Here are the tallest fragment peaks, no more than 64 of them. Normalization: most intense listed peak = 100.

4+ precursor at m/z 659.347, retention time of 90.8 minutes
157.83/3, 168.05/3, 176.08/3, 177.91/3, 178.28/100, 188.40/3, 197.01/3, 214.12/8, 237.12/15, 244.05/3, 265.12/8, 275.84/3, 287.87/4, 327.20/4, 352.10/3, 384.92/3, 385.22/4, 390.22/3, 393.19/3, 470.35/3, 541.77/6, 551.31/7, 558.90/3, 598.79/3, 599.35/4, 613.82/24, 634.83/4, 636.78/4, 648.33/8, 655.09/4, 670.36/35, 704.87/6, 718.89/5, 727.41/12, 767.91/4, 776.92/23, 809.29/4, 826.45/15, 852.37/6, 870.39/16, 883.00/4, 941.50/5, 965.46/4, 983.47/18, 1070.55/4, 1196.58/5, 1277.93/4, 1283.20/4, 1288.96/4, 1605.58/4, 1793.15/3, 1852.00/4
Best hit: TYELTDFIVNVLGVEDVGATLHTK (very high)
PTMs: none | Molecular formula: C119H188N28O39 | Cleavages seen: 12 of 23 | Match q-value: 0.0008 | Stretches of unproven order: T1-Y2, E3-F7, G13-V14, D16-V17, G18-A19, T20-L21, H22-K24
Identified fragments:
int VN 214.12
a2 237.12
b2 265.12
int IVN 327.20
y3 385.22
y16³⁺ 551.31
y5 599.35
y12²⁺ 613.82
prec-NH3⁴⁺ 655.09
y13²⁺ 670.36
y7 727.41
y15-H2O²⁺ 767.91
y15²⁺ 776.92
y16²⁺ 826.45
b7-H2O 852.37
b7 870.39
y17²⁺ 883.00
y9 941.50
b8-H2O 965.46
b8 983.47
y10 1070.55
b10 1196.58

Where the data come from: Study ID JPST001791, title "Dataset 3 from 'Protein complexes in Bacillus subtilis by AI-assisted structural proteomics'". The sample is from Bacillus subtilis subsp. subtilis str. 168. Sample conditions: strain: 168; material: cells, soluble proteome; treatment: in-cell crosslinking with DSSO; extract: crosslinked peptides enriched by cation exchange and size exclusion chromatography. Enzyme: trypsin. MS instrument: Orbitrap Fusion Lumos.